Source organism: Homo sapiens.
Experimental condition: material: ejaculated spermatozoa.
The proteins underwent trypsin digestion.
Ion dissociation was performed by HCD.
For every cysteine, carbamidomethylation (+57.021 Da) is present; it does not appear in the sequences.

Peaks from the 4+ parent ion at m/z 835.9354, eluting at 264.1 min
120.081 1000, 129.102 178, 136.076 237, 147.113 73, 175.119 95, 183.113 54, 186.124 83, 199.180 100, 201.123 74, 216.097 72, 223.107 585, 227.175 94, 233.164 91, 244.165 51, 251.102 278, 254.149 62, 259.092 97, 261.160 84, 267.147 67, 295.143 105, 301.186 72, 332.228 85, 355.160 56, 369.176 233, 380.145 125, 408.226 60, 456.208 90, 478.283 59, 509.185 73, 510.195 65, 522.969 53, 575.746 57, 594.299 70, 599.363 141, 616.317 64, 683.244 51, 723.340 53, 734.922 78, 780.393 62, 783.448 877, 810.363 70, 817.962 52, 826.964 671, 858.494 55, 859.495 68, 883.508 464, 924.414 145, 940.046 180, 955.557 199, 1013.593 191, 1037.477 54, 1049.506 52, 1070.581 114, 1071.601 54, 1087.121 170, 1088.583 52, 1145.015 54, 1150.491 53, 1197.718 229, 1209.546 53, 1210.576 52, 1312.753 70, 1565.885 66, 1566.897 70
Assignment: SYEESSPSTSIFFILSPGVDPLKDVEALGKK 0.99
Elemental formula: C152H238N34O50 | Mass error: -0.0 ppm | Explained intensity: 77% | From protein: Dynein axonemal heavy chain 17 (DNAH17, Q9UFH2) | Location: 3865-3895 | Taxon: Homo sapiens | Measured neutral mass: 3339.712 Da
Peaks accounted for: imm(F) = 120.081, y1-H2O = 129.102, imm(Y) = 136.076, y1 = 147.113, SI-H2O internal = 183.113, GK internal = 186.124, IL-CO internal = 199.180, SI internal = 201.123, a2 = 223.107, IL internal = 227.175, IF-CO internal = 233.164, b2 = 251.102, PGV internal = 254.149, EE internal = 259.092, IF internal = 261.160, FF-CO internal = 267.147, FF internal = 295.143, y3 = 332.228, PGVD internal = 369.176, b3 = 380.145, IFF internal = 408.226, b4 = 509.185, y11²⁺ = 599.363, b6 = 683.244, y14²⁺ = 734.922, y15²⁺ = 783.448, y16-H2O²⁺ = 817.962, y16²⁺ = 826.964, y8 = 859.495, y17²⁺ = 883.508, y18²⁺ = 940.046, y20²⁺ = 1087.121, b11-H2O = 1150.491, y11 = 1197.718, y12 = 1312.753, y15 = 1565.885, y15+i = 1566.897